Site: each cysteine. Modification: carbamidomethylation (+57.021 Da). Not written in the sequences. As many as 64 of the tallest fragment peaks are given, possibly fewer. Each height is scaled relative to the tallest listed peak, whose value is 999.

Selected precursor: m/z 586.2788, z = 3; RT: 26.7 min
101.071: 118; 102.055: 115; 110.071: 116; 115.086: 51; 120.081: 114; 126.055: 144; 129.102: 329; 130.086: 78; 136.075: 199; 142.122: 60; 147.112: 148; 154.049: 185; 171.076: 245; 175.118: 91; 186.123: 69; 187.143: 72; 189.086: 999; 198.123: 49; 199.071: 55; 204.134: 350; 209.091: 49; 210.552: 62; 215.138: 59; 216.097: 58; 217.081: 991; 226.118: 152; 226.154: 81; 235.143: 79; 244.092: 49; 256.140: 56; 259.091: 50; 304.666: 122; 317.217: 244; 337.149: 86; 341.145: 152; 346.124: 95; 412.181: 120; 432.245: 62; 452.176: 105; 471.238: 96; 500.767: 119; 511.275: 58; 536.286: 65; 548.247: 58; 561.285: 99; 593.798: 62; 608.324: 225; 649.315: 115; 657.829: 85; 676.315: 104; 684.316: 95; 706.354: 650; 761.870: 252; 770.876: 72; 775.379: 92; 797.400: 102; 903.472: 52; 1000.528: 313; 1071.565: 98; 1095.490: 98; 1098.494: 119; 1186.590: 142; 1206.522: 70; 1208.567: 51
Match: SEEPQDAPKVDEDIGK (very strong)
Mods: none; Chemical formula: C73H117N19O31; Calculated monoisotopic mass: 1755.8163 Da; Precursor error: -1.0 ppm; Matched intensity: 72%; Bond coverage: 14 of 15
Marked peaks:
101.071: 118 (Imm-Q); 102.055: 115 (Imm-E); 110.071: 116 (unknown); 115.086: 51 (unknown); 120.081: 114 (unknown); 126.055: 144 (unknown); 129.102: 329 (y1-H2O); 130.086: 78 (y1-NH3); 136.075: 199 (unknown); 142.122: 60 (unknown); 147.112: 148 (y1); 154.049: 185 (unknown); 171.076: 245 (unknown); 175.118: 91 (unknown); 186.123: 69 (y2-H2O); 187.143: 72 (unknown); 189.086: 999 (a2); 198.123: 49 (int. PQ-CO); 199.071: 55 (b2-H2O); 204.134: 350 (y2); 209.091: 49 (unknown); 210.552: 62 (unknown); 215.138: 59 (unknown); 216.097: 58 (int. QD-CO); 217.081: 991 (b2); 226.118: 152 (int. PQ); 226.154: 81 (int. PK); 235.143: 79 (unknown); 244.092: 49 (int. QD); 256.140: 56 (unknown); 259.091: 50 (int. EE); 304.666: 122 (unknown); 317.217: 244 (y3); 337.149: 86 (unknown); 341.145: 152 (int. PQD); 346.124: 95 (b3); 412.181: 120 (int. PQDA); 432.245: 62 (y4); 452.176: 105 (unknown); 471.238: 96 (y13+++); 500.767: 119 (y9++); 511.275: 58 (unknown); 536.286: 65 (y10++); 548.247: 58 (unknown); 561.285: 99 (y5); 593.798: 62 (y11++); 608.324: 225 (unknown); 649.315: 115 (y12-NH3++); 657.829: 85 (y12++); 676.315: 104 (y6); 684.316: 95 (int. PKVDED); 706.354: 650 (y13++); 761.870: 252 (y14-H2O++); 770.876: 72 (y14++); 775.379: 92 (y7); 797.400: 102 (unknown); 903.472: 52 (y8); 1000.528: 313 (y9); 1071.565: 98 (y10); 1095.490: 98 (unknown); 1098.494: 119 (unknown); 1186.590: 142 (y11); 1206.522: 70 (unknown); 1208.567: 51 (unknown)

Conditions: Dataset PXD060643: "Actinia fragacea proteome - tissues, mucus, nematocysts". In terms of species, the sample is from Actinia fragacea. Experimental condition: material: nematocysts; extract: SDT buffer protein extract, trypsin digest. The proteins were cleaved with trypsin. MS/MS acquired on Q Exactive HF.